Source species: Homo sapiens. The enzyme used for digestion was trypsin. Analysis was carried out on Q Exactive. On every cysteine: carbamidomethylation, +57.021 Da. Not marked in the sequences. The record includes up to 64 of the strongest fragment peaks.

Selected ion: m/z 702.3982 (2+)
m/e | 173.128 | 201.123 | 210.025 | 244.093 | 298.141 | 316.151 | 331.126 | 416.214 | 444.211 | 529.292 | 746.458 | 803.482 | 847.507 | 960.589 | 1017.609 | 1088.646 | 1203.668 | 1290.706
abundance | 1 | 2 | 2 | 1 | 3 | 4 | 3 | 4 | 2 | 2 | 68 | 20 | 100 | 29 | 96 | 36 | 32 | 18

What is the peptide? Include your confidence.
1. LSDAGITPLFLTR | 0.99

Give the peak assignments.
a2+ at 173.128; b2+ at 201.123; int DAG at 244.093; b3-H2O+ at 298.141; b3+ at 316.151; int SDAG at 331.126; a5+ at 416.214; b5+ at 444.211; y6+ at 746.458; y7+ at 847.507; y8+ at 960.589; y9+ at 1017.609; y10+ at 1088.646; y11+ at 1203.668; y12+ at 1290.706

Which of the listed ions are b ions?
b2, b3 and b5.

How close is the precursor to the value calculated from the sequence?
Computed m/z 702.3983, giving -0.1 ppm error.

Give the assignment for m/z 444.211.
The ion b5+ accounts for m/z 444.211: the first 5 residues (LSDAG), charge 1+.